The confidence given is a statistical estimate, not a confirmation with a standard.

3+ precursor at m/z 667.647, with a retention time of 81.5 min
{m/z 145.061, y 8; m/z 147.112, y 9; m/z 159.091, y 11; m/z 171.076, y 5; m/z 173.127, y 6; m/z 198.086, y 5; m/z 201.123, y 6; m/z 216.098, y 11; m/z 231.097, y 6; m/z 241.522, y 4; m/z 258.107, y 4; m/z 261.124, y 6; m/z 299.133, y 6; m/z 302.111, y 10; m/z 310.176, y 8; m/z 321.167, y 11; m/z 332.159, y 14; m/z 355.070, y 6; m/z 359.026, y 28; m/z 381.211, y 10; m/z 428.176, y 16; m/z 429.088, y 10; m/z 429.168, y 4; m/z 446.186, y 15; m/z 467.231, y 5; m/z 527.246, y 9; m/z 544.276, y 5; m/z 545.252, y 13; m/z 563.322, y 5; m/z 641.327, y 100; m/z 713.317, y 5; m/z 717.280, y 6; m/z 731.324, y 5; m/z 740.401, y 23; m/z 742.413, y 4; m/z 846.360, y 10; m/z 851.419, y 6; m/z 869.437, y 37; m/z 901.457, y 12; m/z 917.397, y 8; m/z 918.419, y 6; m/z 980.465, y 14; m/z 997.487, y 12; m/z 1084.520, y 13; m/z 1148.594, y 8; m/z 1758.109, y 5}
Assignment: SGATEVWDASQEVPYAYK - very high, 99%
Modifications: none
Calculated monoisotopic mass: 1999.9163 Da
Matched intensity: 77%
Cleavages seen: 15 of 17
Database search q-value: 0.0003
Precursor neutral mass: 1999.919 Da
Order not fixed by the main ion series: S1-G2, T4-E5
Peak labels: 145.061 (b2), 147.112 (y1), 159.091 (W immonium), 198.086 (b3-H2O), 216.098 (b3), 231.097 (internal TE), 258.107 (internal QE), 261.124 (internal PY), 299.133 (b4-H2O), 302.111 (internal WD), 310.176 (y2), 321.167 (y5^2), 332.159 (internal PYA), 381.211 (y3), 428.176 (b5-H2O), 446.186 (b5), 527.246 (b6-H2O), 544.276 (y4), 545.252 (b6), 641.327 (y5), 713.317 (b7-H2O), 731.324 (b7), 740.401 (y6), 846.360 (b8), 851.419 (y7-H2O), 869.437 (y7), 917.397 (b9), 980.465 (y8-NH3), 997.487 (y8), 1084.520 (y9)

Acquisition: Study of how the source of dietary protein changes gut microbiota composition and function in mice, using metaproteomics of fecal samples. Conventional and germ-free C57BL/6J mice were fed a series of defined diets (soy, casein, brown rice, yeast, pea, egg white protein at 20% or 40%) for one week each, with feces collected at the end of each week. Conditions of this sample: strain: C57BL/6J; material: feces; treatment: 20% casein protein diet. The sample was digested using trypsin. Data were collected with HCD fragmentation on Q Exactive HF.